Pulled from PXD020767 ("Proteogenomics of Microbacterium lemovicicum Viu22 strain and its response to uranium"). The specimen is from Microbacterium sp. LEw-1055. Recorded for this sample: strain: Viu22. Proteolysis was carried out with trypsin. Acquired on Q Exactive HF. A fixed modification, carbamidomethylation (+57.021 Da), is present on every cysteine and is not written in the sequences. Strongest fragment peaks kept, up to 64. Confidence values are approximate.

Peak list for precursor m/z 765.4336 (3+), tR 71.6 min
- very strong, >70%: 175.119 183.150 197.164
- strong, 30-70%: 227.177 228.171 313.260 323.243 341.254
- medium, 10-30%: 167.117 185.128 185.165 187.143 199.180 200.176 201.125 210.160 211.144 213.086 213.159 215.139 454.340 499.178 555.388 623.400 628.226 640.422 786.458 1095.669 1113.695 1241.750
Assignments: 175.119 -> y1, 640.422 -> y5, 1241.750 -> y10, 228.171 -> b2, 341.254 -> b3, 454.340 -> b4, 555.388 -> b5, 623.400 -> y5-NH3, 786.458 -> y6-NH3, 1095.669 -> y9-NH3, 210.160 -> b2-H2O, 211.144 -> b2-NH3, 323.243 -> b3-H2O, 200.176 -> a2, 313.260 -> a3, 185.165 -> int(VI-CO), 187.143 -> int(LT-CO), 199.180 -> int(IL-CO), 213.086 -> int(PD), 213.159 -> int(VI), 215.139 -> int(LT), 227.177 -> int(IL), 499.178 -> int(PDNGD), 628.226 -> int(PDNGDE)
Leading candidate: KVILTPDNGDEPIVYPVLRR
Match confidence: 0.90
Mods: none
Monoisotopic mass: 2293.2794 Da
Error: -0.2 ppm
Intensity explained: 73%
Bond coverage: 7 of 19
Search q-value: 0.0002
Stretches of unproven order: K1-V2, P6-D10, E11-Y15, P16-R19